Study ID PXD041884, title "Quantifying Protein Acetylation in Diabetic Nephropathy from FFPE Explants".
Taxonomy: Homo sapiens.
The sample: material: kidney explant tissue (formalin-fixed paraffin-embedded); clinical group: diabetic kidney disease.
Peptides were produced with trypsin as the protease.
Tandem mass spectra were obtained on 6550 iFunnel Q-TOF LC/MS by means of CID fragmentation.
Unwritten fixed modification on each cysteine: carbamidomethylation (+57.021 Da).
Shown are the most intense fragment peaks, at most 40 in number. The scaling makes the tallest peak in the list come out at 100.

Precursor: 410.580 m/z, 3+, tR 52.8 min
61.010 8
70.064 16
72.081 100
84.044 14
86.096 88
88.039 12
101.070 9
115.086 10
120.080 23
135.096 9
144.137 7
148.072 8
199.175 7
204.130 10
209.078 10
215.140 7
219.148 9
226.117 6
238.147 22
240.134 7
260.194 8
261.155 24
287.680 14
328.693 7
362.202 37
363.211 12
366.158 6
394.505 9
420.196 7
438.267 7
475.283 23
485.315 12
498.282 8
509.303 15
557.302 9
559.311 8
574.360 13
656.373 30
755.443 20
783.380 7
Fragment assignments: {"204.130": "y2", "261.155": "y3", "362.202": "y4", "475.283": "y5", "238.147": "y5++", "574.360": "y6", "287.680": "y6++", "438.267": "b4", "509.303": "b5", "656.373": "b6", "755.443": "b7", "226.117": "internal PQ", "557.302": "internal PQIAF", "70.064": "imm P", "72.081": "imm V", "84.044": "imm Q-NH3", "86.096": "imm L/I", "101.070": "imm Q", "120.080": "imm F"}
ID: VPQIAFVITGGK
Reliability: 99%
Molecular formula: C58H96N14O15
Theoretical neutral mass: 1228.7180 Da
Explained intensity: 73%
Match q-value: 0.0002
Species: Homo sapiens
Precursor neutral mass: 1228.718 Da
Order not shown by the fragments: V1-I4, G11-K12